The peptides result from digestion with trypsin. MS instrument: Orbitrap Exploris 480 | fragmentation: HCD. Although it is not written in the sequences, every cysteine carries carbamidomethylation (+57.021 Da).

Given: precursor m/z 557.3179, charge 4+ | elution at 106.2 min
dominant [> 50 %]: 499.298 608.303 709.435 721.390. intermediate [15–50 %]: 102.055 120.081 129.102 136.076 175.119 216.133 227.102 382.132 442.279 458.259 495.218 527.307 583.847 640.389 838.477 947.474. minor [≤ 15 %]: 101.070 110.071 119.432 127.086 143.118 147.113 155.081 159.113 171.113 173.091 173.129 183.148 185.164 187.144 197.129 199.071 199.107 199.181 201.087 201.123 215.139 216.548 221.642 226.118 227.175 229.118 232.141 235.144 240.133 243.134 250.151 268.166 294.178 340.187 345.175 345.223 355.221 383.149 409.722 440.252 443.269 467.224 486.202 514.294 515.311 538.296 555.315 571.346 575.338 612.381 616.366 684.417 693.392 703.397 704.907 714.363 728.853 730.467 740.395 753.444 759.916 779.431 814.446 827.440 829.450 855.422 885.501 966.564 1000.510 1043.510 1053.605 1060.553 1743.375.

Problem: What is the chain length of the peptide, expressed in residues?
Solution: 20 amino acid residues.

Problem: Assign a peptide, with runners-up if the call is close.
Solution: {"DEHIILPEIISKEPLGPAVR": "99%"}

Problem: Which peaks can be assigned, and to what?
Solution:
709.44	y7
721.39	b6
499.30	y5
608.30	b5
495.22	b4
838.48	y8
382.13	b3
227.10	int. PE
947.47	b8
442.28	y4
527.31	y10++
216.13	int. SK
583.85	y11++
102.06	imm(E)
640.39	y12++
458.26	int. ISKE
175.12	y1
345.22	y3
355.22	y7++
221.64	y4++
199.11	int. PE-CO
201.12	int. IS
171.11	int. LG
199.18	int. II-CO
1053.61	y10
215.14	int. EI-CO
1060.55	b9
340.19	int. LPE
143.12	int. LG-CO
345.18	int. SKE
409.72	b7++
693.39	a6
227.18	int. II
966.56	y9
612.38	y6
753.44	y14++
704.91	y13++
575.34	y11-NH3++
226.12	int. GPA
155.08	int. GP
127.09	int. GP-CO
268.17	int. PLG
250.15	y5++
243.13	int. EI
467.22	a4
173.13	int. IS-CO
110.07	imm(H)

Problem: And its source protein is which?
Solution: General L-amino acid-binding periplasmic protein AapJ (aapJ, Q52812, Rhizobium johnstonii), residues 212 to 231.